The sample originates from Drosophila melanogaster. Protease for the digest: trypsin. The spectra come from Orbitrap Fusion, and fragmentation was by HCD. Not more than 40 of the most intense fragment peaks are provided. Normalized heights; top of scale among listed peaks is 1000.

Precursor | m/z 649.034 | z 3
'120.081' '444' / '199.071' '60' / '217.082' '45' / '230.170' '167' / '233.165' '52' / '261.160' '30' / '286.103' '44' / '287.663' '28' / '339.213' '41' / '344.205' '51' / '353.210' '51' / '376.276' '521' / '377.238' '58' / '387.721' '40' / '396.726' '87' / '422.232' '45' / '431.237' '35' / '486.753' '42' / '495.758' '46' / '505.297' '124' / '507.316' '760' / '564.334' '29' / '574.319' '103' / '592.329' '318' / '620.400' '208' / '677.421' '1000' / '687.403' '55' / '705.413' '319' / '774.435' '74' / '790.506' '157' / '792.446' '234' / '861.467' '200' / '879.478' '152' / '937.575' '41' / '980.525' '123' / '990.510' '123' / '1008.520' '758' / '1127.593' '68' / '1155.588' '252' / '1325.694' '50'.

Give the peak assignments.
376.276 = y1+, 507.316 = y2+, 620.400 = y3+, 677.421 = y4+, 339.213 = y4++, 790.506 = y5+, 937.575 = y6+, 377.238 = b1+, 505.297 = b2+, 592.329 = b3+, 705.413 = b4+, 792.446 = b5+, 879.478 = b6+, 1008.520 = b7+, 1155.588 = b8+, 1325.694 = b10+, 574.319 = b3-H2O+, 687.403 = b4-H2O+, 774.435 = b5-H2O+, 861.467 = b6-H2O+, 990.510 = b7-H2O+, 564.334 = a3+, 980.525 = a7+, 1127.593 = a8+, 199.071 = internal-SE-H2O, 217.082 = internal-SE, 233.165 = internal-FL-CO, 261.160 = internal-FL, 120.081 = imm(F), 230.170 = whole tag

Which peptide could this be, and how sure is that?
{"[+229.1629]-FQSISSEFLGLMK[+229.1629]": "confident, 99%"}

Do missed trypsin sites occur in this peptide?
No site was missed.

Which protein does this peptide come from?
Dynein heavy chain, cytoplasmic (Dhc64C, P37276), residues 1558 to 1570.

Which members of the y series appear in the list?
y1, y2, y3, y4, y5 and y6.

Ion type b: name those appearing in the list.
b1, b2, b3, b4, b5, b6, b7, b8 and b10.